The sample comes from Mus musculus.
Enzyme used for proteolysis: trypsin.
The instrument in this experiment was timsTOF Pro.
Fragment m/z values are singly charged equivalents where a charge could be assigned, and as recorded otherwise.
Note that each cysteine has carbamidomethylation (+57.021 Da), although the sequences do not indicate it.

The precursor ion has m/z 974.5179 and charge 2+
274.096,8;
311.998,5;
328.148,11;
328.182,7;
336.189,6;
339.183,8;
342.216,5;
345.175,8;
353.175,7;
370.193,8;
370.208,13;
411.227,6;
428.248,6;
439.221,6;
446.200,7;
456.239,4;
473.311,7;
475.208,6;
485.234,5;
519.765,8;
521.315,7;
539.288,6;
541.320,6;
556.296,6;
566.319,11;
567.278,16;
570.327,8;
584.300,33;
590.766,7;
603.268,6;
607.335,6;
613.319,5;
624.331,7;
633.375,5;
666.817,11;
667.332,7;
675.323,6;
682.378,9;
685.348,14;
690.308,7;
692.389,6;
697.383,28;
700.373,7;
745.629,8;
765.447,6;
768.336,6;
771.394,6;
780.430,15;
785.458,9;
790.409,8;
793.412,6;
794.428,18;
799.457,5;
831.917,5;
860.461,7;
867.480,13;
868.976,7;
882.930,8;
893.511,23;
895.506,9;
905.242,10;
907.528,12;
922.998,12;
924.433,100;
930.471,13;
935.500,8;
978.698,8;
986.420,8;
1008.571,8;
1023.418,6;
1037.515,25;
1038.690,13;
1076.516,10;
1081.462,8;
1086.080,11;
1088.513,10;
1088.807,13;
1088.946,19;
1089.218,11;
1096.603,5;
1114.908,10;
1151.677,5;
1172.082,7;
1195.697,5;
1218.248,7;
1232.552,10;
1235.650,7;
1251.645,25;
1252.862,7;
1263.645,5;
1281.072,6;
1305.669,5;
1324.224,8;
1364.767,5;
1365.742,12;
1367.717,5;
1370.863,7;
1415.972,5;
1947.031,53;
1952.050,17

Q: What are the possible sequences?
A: VDLQQITIIPHAEWER
Match confidence: confident, 99%

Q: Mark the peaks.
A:
b3: 328.18
int. LQQ: 370.21
a4: 428.25
b4-NH3: 439.22
b4: 456.24
int. DLQQ: 485.23
b5-NH3: 567.28
b5: 584.30
y5: 690.31
b6: 697.38
b7-H2O: 780.43
y14++: 867.48
b8-H2O: 893.51
y7: 924.43
y8: 1037.52
y10: 1251.65

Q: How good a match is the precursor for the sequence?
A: Expected m/z 974.5180; deviation -0.1 ppm.